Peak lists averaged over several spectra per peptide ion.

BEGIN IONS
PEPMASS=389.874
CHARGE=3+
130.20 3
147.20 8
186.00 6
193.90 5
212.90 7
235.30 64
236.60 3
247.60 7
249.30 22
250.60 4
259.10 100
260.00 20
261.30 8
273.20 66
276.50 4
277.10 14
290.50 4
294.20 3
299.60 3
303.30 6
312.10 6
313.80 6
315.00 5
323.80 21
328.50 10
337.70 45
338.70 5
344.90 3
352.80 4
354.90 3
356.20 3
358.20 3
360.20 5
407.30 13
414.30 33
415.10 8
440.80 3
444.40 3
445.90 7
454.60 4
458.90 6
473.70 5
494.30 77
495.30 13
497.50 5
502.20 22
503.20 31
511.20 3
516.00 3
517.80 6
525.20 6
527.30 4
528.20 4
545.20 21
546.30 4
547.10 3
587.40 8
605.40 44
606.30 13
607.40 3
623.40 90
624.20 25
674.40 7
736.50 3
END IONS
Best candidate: GKEVMESFIK - 99%
Modifications: none
Calculated monoisotopic mass: 1166.6005 Da
Share of listed intensity explained: 43%
From protein: Galactofuranose-binding protein YtfQ (ytfQ, P39325)
Position in protein: 196-205
Taxon: Escherichia coli
Order taken from the database: G1-V4, F8-I9
Interpreted peaks:
y1	147.20
b5^2	273.20
b6^2	337.70
y3	407.30
b4	414.30
b4 isotope	415.10
y4	494.30
y4 isotope	495.30
b9-H2O^2	502.20
b5-H2O	527.30
b5	545.20
b5 isotope	546.30
y5	623.40
b6	674.40

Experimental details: Sample source (organism): Escherichia coli. Ion dissociation was performed by CID. Fragment masses are of low resolution, good to about 0.5 m/z.